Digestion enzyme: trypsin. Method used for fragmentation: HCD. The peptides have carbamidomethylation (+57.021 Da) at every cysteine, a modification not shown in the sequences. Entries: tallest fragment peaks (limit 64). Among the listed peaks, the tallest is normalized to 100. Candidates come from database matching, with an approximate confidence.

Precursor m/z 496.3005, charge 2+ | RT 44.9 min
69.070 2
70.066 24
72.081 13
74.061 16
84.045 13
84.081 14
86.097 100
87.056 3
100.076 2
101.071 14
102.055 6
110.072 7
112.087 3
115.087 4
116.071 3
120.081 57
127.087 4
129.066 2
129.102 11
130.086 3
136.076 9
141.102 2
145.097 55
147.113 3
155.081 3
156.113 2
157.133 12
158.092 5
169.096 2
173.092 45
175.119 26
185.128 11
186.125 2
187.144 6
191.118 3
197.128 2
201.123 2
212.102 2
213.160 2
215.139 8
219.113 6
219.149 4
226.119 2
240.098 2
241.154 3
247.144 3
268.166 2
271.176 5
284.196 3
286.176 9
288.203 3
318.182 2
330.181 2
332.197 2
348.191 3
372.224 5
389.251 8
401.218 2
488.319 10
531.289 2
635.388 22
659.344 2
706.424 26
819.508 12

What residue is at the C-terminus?
Arginine, written R.

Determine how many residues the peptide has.
Residues: 9.

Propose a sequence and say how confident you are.
1. TALAFVTLR 0.99

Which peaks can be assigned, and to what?
m/z 72.081: V immonium
m/z 74.061: a1
m/z 86.097: L/I immonium
m/z 112.087: R-17 immonium
m/z 120.081: F immonium
m/z 145.097: a2
m/z 155.081: b2-18
m/z 157.133: internal AL-28
m/z 158.092: y1-17
m/z 173.092: b2
m/z 175.119: y1
m/z 185.128: internal AL
m/z 187.144: internal TL-28
m/z 191.118: internal AF-28
m/z 197.128: internal TL-18
m/z 201.123: internal VT
m/z 215.139: internal TL
m/z 219.113: internal AF
m/z 219.149: internal FV-28
m/z 247.144: internal FV
m/z 268.166: b3-18
m/z 271.176: y2-17
m/z 286.176: b3
m/z 288.203: y2
m/z 318.182: internal AFV
m/z 330.181: internal FVT-18
m/z 332.197: internal LAF
m/z 348.191: internal FVT
m/z 372.224: y3-17
m/z 389.251: y3
m/z 488.319: y4
m/z 635.388: y5
m/z 706.424: y6
m/z 819.508: y7

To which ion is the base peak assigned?
m/z 86.097: L/I immonium, the immonium ion of leucine or isoleucine.

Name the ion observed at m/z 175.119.
m/z 175.119 represents y1, namely the last residue (R), charge 1+.

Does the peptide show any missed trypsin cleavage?
Count: 0.